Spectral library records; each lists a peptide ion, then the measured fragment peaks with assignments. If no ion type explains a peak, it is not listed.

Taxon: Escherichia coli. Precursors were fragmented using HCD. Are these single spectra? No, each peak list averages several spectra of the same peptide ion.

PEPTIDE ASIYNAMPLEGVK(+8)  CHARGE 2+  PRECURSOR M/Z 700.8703
136.075=100 imm. Y
650.395=84 y6
254.149=36 b3-H2O
397.207=36 int(PLEG)
137.116=36 y1-H2O
311.216=33 y3
340.186=31 int(PLE)
155.127=28 y1
349.150=28 int(YNA)
440.258=27 y4
781.435=18 y7
496.275=16 int(PLEGV)
141.066=15 b2-H2O
422.248=14 y4-H2O
104.053=13 imm. M
159.076=13 b2
852.471=11 y8
966.513=9 y9
102.055=9 imm. E
131.081=8 a2
553.342=8 y5
317.127=7 int(NAM)
342.183=7 int(MPL)
Chance of being right: 99%